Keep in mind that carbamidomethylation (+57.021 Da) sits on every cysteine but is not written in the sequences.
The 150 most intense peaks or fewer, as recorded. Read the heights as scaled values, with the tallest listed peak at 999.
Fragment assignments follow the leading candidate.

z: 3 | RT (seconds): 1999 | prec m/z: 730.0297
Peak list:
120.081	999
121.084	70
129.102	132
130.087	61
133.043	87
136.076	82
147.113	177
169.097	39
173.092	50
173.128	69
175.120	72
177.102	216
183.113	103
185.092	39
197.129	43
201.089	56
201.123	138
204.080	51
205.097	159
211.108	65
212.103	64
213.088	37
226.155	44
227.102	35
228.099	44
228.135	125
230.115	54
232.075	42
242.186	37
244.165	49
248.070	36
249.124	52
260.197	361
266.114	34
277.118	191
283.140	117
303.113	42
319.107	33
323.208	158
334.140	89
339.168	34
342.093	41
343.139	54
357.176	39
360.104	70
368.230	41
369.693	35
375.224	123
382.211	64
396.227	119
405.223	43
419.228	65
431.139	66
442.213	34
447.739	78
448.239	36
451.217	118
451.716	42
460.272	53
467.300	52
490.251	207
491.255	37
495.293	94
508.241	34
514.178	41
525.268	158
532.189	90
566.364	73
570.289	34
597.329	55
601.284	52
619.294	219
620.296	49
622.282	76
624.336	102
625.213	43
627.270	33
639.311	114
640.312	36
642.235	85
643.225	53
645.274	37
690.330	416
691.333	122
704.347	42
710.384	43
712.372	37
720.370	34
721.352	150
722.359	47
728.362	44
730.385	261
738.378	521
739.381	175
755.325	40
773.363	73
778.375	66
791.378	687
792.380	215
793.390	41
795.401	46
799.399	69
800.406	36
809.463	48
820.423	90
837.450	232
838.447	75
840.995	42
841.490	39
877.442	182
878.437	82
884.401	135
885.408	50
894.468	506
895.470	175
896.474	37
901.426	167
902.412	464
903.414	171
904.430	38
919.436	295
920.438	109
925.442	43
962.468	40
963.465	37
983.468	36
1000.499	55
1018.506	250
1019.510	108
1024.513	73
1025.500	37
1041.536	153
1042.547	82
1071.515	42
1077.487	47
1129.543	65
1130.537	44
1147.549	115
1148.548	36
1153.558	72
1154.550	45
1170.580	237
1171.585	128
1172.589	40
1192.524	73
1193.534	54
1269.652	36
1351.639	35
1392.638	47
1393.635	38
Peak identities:
120.081,Imm-F
121.084,Imm-F isotope
129.102,y1-H2O
130.087,y1-NH3
147.113,y1
169.097,PA internal
173.092,TA internal
177.102,GF-CO internal
197.129,b2
201.089,AE internal
205.097,GF internal
212.103,QT-H2O internal
228.135,NL internal
230.115,QT internal
242.186,y2-H2O
249.124,FE-CO internal
260.197,y2
277.118,FE internal
283.140,PAN internal
334.140,GFE internal
339.168,NLE-H2O internal
342.093,EDD-H2O internal
357.176,NLE internal
360.104,EDD internal
375.224,y3
382.211,b4
396.227,PANL internal
431.139,AEDD internal
451.217,y8-H2O++
451.716,y8-H2O++ isotope
467.300,a5
490.251,y4
491.255,y4 isotope
495.293,b5
525.268,PANLE internal
601.284,y5-H2O
619.294,y5
620.296,y5 isotope
624.336,b6
639.311,PANLEN internal
640.312,PANLEN internal isotope
690.330,y6
691.333,y6 isotope
710.384,a7
720.370,b7-H2O
721.352,b7-NH3
722.359,b7-NH3 isotope
738.378,b7
739.381,b7 isotope
773.363,y7-H2O
791.378,y7
792.380,y7 isotope
793.390,y7 2nd isotope
820.423,b8-NH3
837.450,b8
838.447,b8 isotope
877.442,b9-NH3
878.437,b9-NH3 isotope
894.468,b9
895.470,b9 isotope
896.474,b9 2nd isotope
901.426,y8-H2O
902.412,y8-NH3
903.414,y8-NH3 isotope
919.436,y8
920.438,y8 isotope
1000.499,y9-H2O
1018.506,y9
1019.510,y9 isotope
1024.513,b10-NH3
1041.536,b10
1042.547,b10 isotope
1129.543,y10-H2O
1130.537,y10-H2O isotope
1147.549,y10
1148.548,y10 isotope
1153.558,b11-NH3
1170.580,b11
1171.585,b11 isotope
1172.589,b11 2nd isotope
1269.652,b12
1351.639,y12
Peptide: VPANLENVGFEVQTAEDDLK
Conf.: confident
Chemical formula: C95H150N24O35
Calculated monoisotopic mass: 2187.0695 Da
Precursor error: -1.0 ppm
Share of listed intensity explained: 75%
Cleavages seen: 17 of 19
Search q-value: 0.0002
Protein match: Complement component C6 (C6, P13671)
Species: Homo sapiens
Observed mass: 2187.067 Da
Residues the ladder does not order: V1-P2, A3-N4

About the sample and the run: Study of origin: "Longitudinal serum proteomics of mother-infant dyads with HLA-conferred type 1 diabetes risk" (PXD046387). The biological material was derived from Homo sapiens. The proteins were cleaved with trypsin. Spectra from Q Exactive HF, fragmentation method HCD.